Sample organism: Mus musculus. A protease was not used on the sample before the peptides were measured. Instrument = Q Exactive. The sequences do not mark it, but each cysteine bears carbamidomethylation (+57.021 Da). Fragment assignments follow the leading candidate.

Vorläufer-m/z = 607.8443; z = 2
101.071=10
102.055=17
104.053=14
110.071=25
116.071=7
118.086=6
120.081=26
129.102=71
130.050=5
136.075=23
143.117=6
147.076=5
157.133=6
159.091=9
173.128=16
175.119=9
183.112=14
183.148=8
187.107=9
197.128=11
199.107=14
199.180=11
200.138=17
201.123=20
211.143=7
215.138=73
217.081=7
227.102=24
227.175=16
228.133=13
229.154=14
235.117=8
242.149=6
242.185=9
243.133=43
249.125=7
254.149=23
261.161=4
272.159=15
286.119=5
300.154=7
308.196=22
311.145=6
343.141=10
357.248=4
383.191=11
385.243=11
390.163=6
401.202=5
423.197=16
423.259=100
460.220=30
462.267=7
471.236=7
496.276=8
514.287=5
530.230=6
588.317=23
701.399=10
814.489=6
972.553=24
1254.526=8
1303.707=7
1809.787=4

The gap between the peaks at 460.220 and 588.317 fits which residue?
The separation is 128.097, consistent with lysine (K) at residue mass 128.095.

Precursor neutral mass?
Using (m/z − 1.00728) × 2, the mass is 1213.674 Da.

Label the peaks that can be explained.
118.086 -> y1; 249.125 -> y2; 460.220 -> y4; 588.317 -> y5; 701.399 -> y6; 814.489 -> y7; 972.553 -> y9; 243.133 -> b2; 300.154 -> b3; 401.202 -> b4; 514.287 -> b5; 383.191 -> b4-H2O; 496.276 -> b5-H2O; 215.138 -> a2; 272.159 -> a3; 343.141 -> internal PNM; 385.243 -> internal GTLL; 471.236 -> internal KPNM; 102.055 -> Imm-E; 104.053 -> Imm-M

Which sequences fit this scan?
LEGTLLKPNMV
Confidence: 99%

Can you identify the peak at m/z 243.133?
m/z 243.133 represents b2, namely the first 2 residues (LE), charge 1+.

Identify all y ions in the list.
y1, y2, y4, y5, y6, y7 and y9.